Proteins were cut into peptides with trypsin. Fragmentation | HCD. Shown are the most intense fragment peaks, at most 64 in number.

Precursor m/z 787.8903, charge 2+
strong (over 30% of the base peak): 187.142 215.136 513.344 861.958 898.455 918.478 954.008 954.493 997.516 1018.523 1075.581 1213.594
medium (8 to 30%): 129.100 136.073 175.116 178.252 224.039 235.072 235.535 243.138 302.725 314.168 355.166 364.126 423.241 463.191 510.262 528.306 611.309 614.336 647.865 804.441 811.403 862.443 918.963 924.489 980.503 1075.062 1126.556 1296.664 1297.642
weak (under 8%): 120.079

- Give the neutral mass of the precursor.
  Result 1573.766 Da; calc: (m/z − 1.00728) × 2.

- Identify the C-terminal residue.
  Residue: arginine (R).

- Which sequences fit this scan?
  {"TLM[Oxidation]SEVSSLTSFTR": "99%"}

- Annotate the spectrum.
  immonium F at 120.08; y(1)+ at 175.12; a(2)+ at 187.14; b(2)+ at 215.14; int(M[Oxidation]S) at 235.07; y(4)+ at 510.26; y(5)+ at 611.31; y(8)+ at 898.46; y(9)-NH3+ at 980.50; y(9)+ at 997.52; y(10)+ at 1126.56; y(11)+ at 1213.59

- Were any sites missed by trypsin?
  Missed cleavages: none.

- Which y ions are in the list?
  y1, y4, y5, y8, y9, y10 and y11.

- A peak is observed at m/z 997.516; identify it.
  It is y(9)+ at m/z 997.516: the last 9 residues (VSSLTSFTR), charge 1+.

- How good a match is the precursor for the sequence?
  Calculated m/z 787.8902 implies an error of +0.2 ppm.